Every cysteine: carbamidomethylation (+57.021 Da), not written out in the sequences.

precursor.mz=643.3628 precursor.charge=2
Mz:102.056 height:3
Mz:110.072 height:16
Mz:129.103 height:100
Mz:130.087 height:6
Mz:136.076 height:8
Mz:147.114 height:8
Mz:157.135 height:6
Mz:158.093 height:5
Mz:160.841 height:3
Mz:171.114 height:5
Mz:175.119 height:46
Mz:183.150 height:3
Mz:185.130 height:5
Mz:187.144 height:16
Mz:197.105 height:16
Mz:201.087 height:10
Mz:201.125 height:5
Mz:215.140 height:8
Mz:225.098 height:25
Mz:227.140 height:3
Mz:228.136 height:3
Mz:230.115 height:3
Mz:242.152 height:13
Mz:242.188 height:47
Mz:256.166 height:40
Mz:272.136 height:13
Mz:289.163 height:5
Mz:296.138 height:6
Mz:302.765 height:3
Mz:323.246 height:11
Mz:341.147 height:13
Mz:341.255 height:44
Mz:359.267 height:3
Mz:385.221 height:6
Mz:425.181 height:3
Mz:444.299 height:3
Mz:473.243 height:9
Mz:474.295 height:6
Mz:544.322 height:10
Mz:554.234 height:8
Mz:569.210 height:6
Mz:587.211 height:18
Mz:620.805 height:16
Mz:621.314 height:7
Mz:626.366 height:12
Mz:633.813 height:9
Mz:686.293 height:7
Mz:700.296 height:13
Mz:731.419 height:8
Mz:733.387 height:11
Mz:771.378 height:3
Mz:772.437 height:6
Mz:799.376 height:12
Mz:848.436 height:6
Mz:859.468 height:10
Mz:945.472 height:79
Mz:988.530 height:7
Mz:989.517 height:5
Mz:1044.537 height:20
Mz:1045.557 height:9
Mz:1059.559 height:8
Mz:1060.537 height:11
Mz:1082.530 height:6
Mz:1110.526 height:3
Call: LKVPDQMDIVK (firm)
Error: -0.1 ppm; Matched intensity: 46%; Backbone bonds with an ion: 6 of 10; From protein: Small ribosomal subunit protein eS19A (RpS19a, P39018); Taxon: Drosophila melanogaster; Precursor neutral mass: 1284.711 Da
Peak assignments: 147.11 -> y(1), 359.27 -> y(3), 474.30 -> y(4), 733.39 -> y(6), 945.47 -> y(8), 473.24 -> y(8)^2, 1044.54 -> y(9), 242.19 -> b(2), 341.26 -> b(3), 129.10 -> y(1)-H2O, 130.09 -> y(1)-NH3, 323.25 -> b(3)-H2O, 341.15 -> int. PDQ, 587.21 -> int. PDQMD, 700.30 -> int. PDQMDI

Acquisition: Origin (species): Drosophila melanogaster. The sample: material: flight muscle. Protease for the digest: trypsin. Acquisition: HCD on Q Exactive HF.